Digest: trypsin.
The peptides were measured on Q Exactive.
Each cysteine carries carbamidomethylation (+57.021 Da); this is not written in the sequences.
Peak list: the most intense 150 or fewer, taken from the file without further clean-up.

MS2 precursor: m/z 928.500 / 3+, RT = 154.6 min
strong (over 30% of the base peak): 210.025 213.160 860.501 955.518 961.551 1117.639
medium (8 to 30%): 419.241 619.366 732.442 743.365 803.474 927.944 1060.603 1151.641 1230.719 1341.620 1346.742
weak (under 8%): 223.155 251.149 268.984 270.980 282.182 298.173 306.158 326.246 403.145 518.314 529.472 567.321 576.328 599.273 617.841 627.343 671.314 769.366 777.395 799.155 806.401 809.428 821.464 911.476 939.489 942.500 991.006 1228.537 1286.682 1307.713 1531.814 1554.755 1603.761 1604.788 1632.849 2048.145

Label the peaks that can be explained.
y2 = 306.16, y3 = 419.24, y4 = 518.31, y5 = 619.37, y6 = 732.44, y7 = 803.47, y8 = 860.50, y9 = 961.55, y10 = 1060.60, y11 = 1117.64, y12 = 1230.72, y15 = 1531.81, y16 = 1632.85, b2 = 213.16, b3 = 326.25, b10 = 955.52, b12 = 1151.64, b12++ = 576.33, b16++ = 777.40, b21++ = 991.01, y4-NH3++ = 251.15, b6-H2O = 567.32, b13-H2O++ = 617.84, internal-TADD = 403.15

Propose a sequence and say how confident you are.
IVIGSDKAGNPVTADDIGVTGALTVLMR, probability 99%